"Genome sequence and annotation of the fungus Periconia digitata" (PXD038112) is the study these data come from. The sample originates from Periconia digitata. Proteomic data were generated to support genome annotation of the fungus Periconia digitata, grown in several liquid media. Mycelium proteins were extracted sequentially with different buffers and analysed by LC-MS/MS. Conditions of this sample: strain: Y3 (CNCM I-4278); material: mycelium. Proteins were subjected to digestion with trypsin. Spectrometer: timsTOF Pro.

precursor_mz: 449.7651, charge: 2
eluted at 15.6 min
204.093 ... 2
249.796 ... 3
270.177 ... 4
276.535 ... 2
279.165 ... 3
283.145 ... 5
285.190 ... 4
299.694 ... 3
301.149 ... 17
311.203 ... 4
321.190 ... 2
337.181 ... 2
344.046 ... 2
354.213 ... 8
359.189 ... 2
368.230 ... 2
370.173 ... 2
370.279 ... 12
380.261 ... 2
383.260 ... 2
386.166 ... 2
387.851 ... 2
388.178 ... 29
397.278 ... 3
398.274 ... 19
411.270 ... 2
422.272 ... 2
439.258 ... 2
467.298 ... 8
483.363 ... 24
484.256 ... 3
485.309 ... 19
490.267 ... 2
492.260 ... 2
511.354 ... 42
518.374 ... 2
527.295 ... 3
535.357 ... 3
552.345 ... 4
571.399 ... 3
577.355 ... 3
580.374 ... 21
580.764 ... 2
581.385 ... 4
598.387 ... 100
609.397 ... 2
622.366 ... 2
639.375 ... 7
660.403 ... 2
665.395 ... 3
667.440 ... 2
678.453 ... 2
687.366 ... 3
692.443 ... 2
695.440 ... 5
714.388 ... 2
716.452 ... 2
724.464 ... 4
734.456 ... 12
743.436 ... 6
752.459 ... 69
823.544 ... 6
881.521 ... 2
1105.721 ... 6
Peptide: KGVLISPGQ - 99%
Formula: C40H71N11O12
Calculated mass: 897.5284 Da
Error: -14.1 ppm
Bond coverage: 6 of 8
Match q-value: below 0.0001
Neutral mass: 897.516 Da
Fragment ions: 204.09 y2; 270.18 int(GVL); 285.19 b3; 299.69 b6++; 301.15 y3; 370.17 y4-H2O; 370.28 a4; 380.26 b4-H2O; 383.26 int(GVLI); 388.18 y4; 398.27 b4; 483.36 a5; 511.35 b5; 580.37 b6-H2O; 598.39 b6; 667.44 a7; 695.44 b7; 724.46 a8; 734.46 b8-H2O; 752.46 b8